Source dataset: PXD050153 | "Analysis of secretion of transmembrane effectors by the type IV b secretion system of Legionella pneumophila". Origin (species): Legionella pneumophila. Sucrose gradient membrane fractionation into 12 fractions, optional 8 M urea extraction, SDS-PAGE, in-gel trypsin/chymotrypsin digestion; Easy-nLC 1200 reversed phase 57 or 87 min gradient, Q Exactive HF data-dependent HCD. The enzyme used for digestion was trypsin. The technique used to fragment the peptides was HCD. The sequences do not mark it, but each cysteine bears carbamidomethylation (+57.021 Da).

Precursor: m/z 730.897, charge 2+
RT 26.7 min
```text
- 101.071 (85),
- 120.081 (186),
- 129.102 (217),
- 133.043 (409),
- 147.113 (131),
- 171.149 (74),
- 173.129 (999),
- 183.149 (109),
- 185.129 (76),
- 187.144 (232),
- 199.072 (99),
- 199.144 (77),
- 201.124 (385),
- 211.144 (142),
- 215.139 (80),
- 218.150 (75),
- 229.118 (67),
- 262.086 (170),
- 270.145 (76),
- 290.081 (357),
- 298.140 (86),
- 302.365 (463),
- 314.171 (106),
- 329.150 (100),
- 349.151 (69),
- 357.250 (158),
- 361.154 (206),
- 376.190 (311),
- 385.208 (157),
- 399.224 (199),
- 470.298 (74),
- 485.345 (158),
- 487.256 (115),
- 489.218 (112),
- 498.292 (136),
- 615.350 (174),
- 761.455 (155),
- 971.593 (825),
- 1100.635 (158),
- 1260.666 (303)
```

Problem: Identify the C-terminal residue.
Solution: Lysine, i.e. K.

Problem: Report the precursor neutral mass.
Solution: By the relation M = (m/z − 1.00728) × 2, M is 1459.779 Da.

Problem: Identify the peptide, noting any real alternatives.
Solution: TVCEPIFEKPLK
Probability correct: 0.99

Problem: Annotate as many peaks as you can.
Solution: 147.113 = y1+ | 357.250 = y3+ | 485.345 = y4+ | 761.455 = y6+ | 971.593 = y8+ | 1100.635 = y9+ | 1260.666 = y10+ | 201.124 = b2+ | 361.154 = b3+ | 129.102 = y1-H2O+ | 173.129 = a2+ | 183.149 = internal PI-CO | 211.144 = internal PI | 262.086 = internal CE-CO | 290.081 = internal CE | 487.256 = internal EPIF | 615.350 = internal PIFEK | 120.081 = imm(F) | 133.043 = imm(C(cam))

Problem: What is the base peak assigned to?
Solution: That peak, m/z 173.129, is a2+: the first 2 residues (TV), charge 1+, minus CO.

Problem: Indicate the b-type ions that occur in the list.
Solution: b2 and b3.

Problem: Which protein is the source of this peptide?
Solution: Probable protein kinase UbiB (ubiB, A0AAN5PFH8), residues 364 to 375; the same sequence is also encoded elsewhere (other genes: 1).

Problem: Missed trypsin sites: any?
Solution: None were missed.